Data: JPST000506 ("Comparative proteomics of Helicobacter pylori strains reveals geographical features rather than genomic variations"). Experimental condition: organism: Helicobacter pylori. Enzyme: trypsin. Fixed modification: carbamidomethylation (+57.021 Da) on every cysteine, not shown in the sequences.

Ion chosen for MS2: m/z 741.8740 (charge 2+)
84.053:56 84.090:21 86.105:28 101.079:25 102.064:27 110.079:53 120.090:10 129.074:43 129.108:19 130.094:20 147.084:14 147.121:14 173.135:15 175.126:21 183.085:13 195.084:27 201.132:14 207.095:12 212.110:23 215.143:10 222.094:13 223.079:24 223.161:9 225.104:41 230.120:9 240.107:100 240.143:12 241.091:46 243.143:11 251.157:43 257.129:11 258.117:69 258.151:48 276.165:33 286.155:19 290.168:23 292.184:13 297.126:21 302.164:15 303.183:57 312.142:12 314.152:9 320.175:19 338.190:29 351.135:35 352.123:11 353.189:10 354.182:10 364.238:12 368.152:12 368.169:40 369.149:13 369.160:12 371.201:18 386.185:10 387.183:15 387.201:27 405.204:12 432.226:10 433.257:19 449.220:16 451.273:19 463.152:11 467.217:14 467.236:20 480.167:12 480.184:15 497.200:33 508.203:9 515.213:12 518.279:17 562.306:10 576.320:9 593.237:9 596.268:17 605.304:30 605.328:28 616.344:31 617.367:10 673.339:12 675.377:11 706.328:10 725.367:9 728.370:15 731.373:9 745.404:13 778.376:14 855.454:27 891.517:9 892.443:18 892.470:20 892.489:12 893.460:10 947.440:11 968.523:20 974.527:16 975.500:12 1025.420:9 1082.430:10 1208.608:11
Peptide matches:
1. EQQEILHSIEEK | 0.90
PTMs: none
Calculated mass: 1481.7362 Da
Error: -1.8 ppm
Share of listed intensity explained: 10%
Bonds covered: 5 of 11
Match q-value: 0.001
Protein's organism: Helicobacter pylori
Stretches of unproven order: E1-E4, L6-H7, E10-K12
Fragment ions: b3-18 at 368.152, y3-18 at 387.183, y3 at 405.204, b4-18 at 497.200, b4 at 515.213, y4 at 518.279, y5 at 605.304, y7 at 855.454, b8-18 at 947.440, y8 at 968.523, y10-17 at 1208.608